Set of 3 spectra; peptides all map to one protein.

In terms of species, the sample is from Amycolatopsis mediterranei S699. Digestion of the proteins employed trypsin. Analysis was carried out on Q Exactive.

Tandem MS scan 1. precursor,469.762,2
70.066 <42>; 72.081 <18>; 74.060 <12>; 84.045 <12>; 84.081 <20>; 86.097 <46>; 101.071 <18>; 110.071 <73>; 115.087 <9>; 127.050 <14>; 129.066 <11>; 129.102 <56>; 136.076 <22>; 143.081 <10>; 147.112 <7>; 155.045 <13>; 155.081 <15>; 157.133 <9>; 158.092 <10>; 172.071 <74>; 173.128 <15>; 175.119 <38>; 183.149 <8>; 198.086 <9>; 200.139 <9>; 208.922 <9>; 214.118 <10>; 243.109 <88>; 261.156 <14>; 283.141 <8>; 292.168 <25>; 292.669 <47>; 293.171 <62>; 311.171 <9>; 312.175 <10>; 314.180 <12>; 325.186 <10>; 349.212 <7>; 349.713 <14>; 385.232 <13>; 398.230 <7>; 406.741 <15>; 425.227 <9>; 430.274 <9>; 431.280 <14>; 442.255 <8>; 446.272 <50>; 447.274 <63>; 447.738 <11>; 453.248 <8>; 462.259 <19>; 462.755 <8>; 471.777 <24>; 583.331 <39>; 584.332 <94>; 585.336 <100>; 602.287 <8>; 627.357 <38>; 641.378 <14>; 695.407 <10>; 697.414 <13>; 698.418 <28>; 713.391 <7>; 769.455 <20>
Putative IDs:
1. GNAIHGLTR	99%
Fragment matches:
70.066 <42> = unassigned; 72.081 <18> = unassigned; 74.060 <12> = immonium T; 84.045 <12> = unassigned; 84.081 <20> = unassigned; 86.097 <46> = immonium L/I; 101.071 <18> = unassigned; 110.071 <73> = immonium H; 115.087 <9> = unassigned; 127.050 <14> = unassigned; 129.066 <11> = unassigned; 129.102 <56> = unassigned; 136.076 <22> = unassigned; 143.081 <10> = unassigned; 147.112 <7> = unassigned; 155.045 <13> = b2-NH3; 155.081 <15> = unassigned; 157.133 <9> = unassigned; 158.092 <10> = y1-NH3; 172.071 <74> = b2; 173.128 <15> = unassigned; 175.119 <38> = y1; 183.149 <8> = unassigned; 198.086 <9> = unassigned; 200.139 <9> = unassigned; 208.922 <9> = unassigned; 214.118 <10> = unassigned; 243.109 <88> = b3; 261.156 <14> = unassigned; 283.141 <8> = unassigned; 292.168 <25> = y5 2+; 292.669 <47> = unassigned; 293.171 <62> = unassigned; 311.171 <9> = unassigned; 312.175 <10> = unassigned; 314.180 <12> = unassigned; 325.186 <10> = unassigned; 349.212 <7> = unassigned; 349.713 <14> = unassigned; 385.232 <13> = unassigned; 398.230 <7> = unassigned; 406.741 <15> = unassigned; 425.227 <9> = unassigned; 430.274 <9> = unassigned; 431.280 <14> = unassigned; 442.255 <8> = unassigned; 446.272 <50> = y4; 447.274 <63> = unassigned; 447.738 <11> = unassigned; 453.248 <8> = unassigned; 462.259 <19> = unassigned; 462.755 <8> = unassigned; 471.777 <24> = unassigned; 583.331 <39> = y5; 584.332 <94> = unassigned; 585.336 <100> = unassigned; 602.287 <8> = unassigned; 627.357 <38> = unassigned; 641.378 <14> = unassigned; 695.407 <10> = unassigned; 697.414 <13> = unassigned; 698.418 <28> = unassigned; 713.391 <7> = unassigned; 769.455 <20> = unassigned

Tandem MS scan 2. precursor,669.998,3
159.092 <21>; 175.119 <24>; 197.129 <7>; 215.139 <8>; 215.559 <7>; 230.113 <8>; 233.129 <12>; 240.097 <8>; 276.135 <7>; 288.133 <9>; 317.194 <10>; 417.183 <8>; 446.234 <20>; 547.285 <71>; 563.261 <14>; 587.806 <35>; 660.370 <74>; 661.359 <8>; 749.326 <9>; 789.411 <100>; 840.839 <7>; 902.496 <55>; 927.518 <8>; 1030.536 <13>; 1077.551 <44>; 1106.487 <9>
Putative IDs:
1. WTFQGETQQLEITEAAR	99%
Fragment matches:
159.092 <21> = immonium W; 175.119 <24> = y1; 197.129 <7> = int IT-H2O; 215.139 <8> = int IT; 215.559 <7> = unassigned; 230.113 <8> = int TQ; 233.129 <12> = unassigned; 240.097 <8> = unassigned; 276.135 <7> = int FQ; 288.133 <9> = b2; 317.194 <10> = y3; 417.183 <8> = unassigned; 446.234 <20> = y4; 547.285 <71> = y5; 563.261 <14> = b4; 587.806 <35> = unassigned; 660.370 <74> = y6; 661.359 <8> = unassigned; 749.326 <9> = b6; 789.411 <100> = y7; 840.839 <7> = unassigned; 902.496 <55> = y8; 927.518 <8> = unassigned; 1030.536 <13> = unassigned; 1077.551 <44> = unassigned; 1106.487 <9> = b9

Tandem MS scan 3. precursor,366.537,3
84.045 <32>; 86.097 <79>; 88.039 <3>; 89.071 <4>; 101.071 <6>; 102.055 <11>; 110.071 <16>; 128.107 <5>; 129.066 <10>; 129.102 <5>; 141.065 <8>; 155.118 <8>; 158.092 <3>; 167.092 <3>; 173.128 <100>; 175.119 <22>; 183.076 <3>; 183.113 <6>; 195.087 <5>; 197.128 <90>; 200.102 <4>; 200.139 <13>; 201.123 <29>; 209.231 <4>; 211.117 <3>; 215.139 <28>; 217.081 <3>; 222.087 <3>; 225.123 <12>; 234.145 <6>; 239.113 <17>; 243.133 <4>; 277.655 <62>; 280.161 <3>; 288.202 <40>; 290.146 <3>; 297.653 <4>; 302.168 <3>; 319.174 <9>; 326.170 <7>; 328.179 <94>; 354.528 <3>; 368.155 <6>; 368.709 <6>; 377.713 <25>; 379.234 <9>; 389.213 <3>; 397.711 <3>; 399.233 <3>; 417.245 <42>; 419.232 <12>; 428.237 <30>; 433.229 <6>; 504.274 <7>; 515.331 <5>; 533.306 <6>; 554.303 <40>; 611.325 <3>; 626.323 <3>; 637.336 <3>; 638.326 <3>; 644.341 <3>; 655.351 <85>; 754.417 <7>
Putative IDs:
1. ELTVTHEIR	99%
Fragment matches:
84.045 <32> = immonium E-H2O; 86.097 <79> = immonium L/I; 88.039 <3> = unassigned; 89.071 <4> = unassigned; 101.071 <6> = unassigned; 102.055 <11> = a1; 110.071 <16> = immonium H; 128.107 <5> = unassigned; 129.066 <10> = unassigned; 129.102 <5> = unassigned; 141.065 <8> = unassigned; 155.118 <8> = unassigned; 158.092 <3> = y1-NH3; 167.092 <3> = unassigned; 173.128 <100> = int TV-CO; 175.119 <22> = y1; 183.076 <3> = unassigned; 183.113 <6> = int TV-H2O; 195.087 <5> = unassigned; 197.128 <90> = unassigned; 200.102 <4> = unassigned; 200.139 <13> = unassigned; 201.123 <29> = int TV; 209.231 <4> = unassigned; 211.117 <3> = int TH-CO; 215.139 <28> = a2; 217.081 <3> = unassigned; 222.087 <3> = unassigned; 225.123 <12> = b2-H2O; 234.145 <6> = unassigned; 239.113 <17> = int TH; 243.133 <4> = b2; 277.655 <62> = y4 2+; 280.161 <3> = unassigned; 288.202 <40> = y2; 290.146 <3> = unassigned; 297.653 <4> = unassigned; 302.168 <3> = unassigned; 319.174 <9> = y5-H2O 2+; 326.170 <7> = b3-H2O; 328.179 <94> = y5 2+; 354.528 <3> = unassigned; 368.155 <6> = int THE; 368.709 <6> = y6-H2O 2+; 377.713 <25> = y6 2+; 379.234 <9> = unassigned; 389.213 <3> = unassigned; 397.711 <3> = unassigned; 399.233 <3> = y3-H2O; 417.245 <42> = y3; 419.232 <12> = y7-H2O 2+; 428.237 <30> = y7 2+; 433.229 <6> = unassigned; 504.274 <7> = unassigned; 515.331 <5> = unassigned; 533.306 <6> = unassigned; 554.303 <40> = y4; 611.325 <3> = unassigned; 626.323 <3> = unassigned; 637.336 <3> = y5-H2O; 638.326 <3> = y5-NH3; 644.341 <3> = unassigned; 655.351 <85> = y5; 754.417 <7> = y6

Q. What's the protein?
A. Aldose 1-epimerase (RAM_43300, A0A9R0P693).

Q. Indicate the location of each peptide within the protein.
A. WTFQGETQQLEITEAAR (67-83), GNAIHGLTR (84-92), ELTVTHEIR (134-142).

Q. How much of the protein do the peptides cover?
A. They account for 35 of the protein's 301 residues (12%).